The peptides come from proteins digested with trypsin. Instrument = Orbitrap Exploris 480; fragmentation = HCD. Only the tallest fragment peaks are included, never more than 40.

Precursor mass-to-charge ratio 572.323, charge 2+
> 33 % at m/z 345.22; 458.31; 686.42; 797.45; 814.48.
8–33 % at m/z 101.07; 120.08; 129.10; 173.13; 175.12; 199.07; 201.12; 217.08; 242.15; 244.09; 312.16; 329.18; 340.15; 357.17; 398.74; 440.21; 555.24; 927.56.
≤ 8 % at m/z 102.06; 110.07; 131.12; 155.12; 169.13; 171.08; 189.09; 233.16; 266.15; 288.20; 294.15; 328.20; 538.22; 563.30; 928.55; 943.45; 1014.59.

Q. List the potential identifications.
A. ESLQDLLGLR
Match probability: 99%

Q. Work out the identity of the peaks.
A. 686.42 -> y6; 814.48 -> y7; 345.22 -> y3; 458.31 -> y4; 797.45 -> y7-NH3; 927.56 -> y8; 555.24 -> b5-H2O; 175.12 -> y1; 199.07 -> b2-H2O; 173.13 -> internal SL-CO; 312.16 -> b3-H2O; 398.74 -> y7-H2O 2+; 217.08 -> b2; 242.15 -> internal LQ; 357.17 -> internal LQD; 329.18 -> internal SLQ; 201.12 -> internal SL; 440.21 -> b4-H2O; 101.07 -> immonium Q; 244.09 -> internal QD; 102.06 -> a1; 189.09 -> a2; 288.20 -> y2; 1014.59 -> y9; 328.20 -> y3-NH3

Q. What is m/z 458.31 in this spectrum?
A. Assignment for m/z 458.31: y4, i.e. the last 4 residues (LGLR), charge 1+.